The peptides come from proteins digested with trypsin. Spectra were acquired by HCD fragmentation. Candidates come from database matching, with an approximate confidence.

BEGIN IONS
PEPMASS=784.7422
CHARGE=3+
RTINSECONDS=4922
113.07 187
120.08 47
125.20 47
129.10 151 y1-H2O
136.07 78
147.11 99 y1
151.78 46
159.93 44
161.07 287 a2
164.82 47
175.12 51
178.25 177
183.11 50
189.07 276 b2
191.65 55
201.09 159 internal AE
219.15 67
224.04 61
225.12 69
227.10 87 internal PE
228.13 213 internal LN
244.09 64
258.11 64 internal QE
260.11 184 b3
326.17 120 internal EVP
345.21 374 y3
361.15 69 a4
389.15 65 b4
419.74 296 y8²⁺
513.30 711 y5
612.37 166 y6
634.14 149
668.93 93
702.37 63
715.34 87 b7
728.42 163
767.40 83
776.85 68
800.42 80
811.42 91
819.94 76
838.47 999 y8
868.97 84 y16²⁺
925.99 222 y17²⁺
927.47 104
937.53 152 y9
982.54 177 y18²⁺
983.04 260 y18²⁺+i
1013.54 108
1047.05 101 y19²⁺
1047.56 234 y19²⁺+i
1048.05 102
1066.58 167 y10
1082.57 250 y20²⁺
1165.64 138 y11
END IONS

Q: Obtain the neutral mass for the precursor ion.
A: 2351.205 Da. Working: subtract the proton mass 1.00728 from the m/z, then multiply by 3.

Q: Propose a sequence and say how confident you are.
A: GMAELNVQESKVEVPEVPAPTK
How sure: 0.99
Alternative assignments: nothing close

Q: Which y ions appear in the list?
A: y1, y3, y5, y6, y8, y9, y10, y11, y16, y17, y18, y19 and y20.

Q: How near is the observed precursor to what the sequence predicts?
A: Error in ppm: +0.2 (calculated m/z 784.7420).

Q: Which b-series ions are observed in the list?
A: b2, b3, b4 and b7.